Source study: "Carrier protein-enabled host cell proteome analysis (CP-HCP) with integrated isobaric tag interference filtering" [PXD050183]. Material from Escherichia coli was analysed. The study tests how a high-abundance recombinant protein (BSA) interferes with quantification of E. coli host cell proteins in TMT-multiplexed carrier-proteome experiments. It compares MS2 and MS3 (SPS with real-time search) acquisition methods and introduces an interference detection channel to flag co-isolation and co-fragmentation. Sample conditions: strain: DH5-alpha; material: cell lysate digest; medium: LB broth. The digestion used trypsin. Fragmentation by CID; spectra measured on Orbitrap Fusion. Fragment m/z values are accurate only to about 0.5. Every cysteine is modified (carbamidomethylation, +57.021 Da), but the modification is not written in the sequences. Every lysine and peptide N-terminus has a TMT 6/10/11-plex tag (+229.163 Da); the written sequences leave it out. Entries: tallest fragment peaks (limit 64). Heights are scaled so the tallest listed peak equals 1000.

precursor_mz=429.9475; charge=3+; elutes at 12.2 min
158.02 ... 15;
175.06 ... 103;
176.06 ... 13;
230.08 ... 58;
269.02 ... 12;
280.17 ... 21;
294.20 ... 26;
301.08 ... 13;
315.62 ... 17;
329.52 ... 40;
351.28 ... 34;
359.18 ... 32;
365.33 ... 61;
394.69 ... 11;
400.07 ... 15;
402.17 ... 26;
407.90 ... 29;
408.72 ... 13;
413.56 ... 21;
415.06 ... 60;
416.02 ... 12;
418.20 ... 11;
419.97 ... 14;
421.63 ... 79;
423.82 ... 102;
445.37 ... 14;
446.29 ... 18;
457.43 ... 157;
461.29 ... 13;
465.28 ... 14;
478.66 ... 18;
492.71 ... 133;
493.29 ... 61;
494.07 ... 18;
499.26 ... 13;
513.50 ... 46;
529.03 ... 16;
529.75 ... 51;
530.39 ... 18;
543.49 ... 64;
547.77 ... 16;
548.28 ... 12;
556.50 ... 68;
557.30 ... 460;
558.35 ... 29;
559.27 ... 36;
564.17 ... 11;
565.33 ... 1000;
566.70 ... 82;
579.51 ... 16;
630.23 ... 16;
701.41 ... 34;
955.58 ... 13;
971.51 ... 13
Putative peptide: KAALAAER (99%)
Modifications: only the fixed ones
Monoisotopic mass: 1286.8076 Da
Intensity explained: 37%
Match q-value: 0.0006
Protein: PhoH-like protein (ybeZ, P0A9K5)
Measured neutral mass: 1286.821 Da
Residues whose order the peaks leave open: none
Ions assigned: 175.06 -> y1 | 280.17 -> y5++ | 294.20 -> b1++ | 351.28 -> y7++ | 365.33 -> b3++ | 421.63 -> b4++ | 423.82 -> precursor-H2O+++ | 457.43 -> b5++ | 492.71 -> b6++ | 557.30 -> b7++ | 559.27 -> y5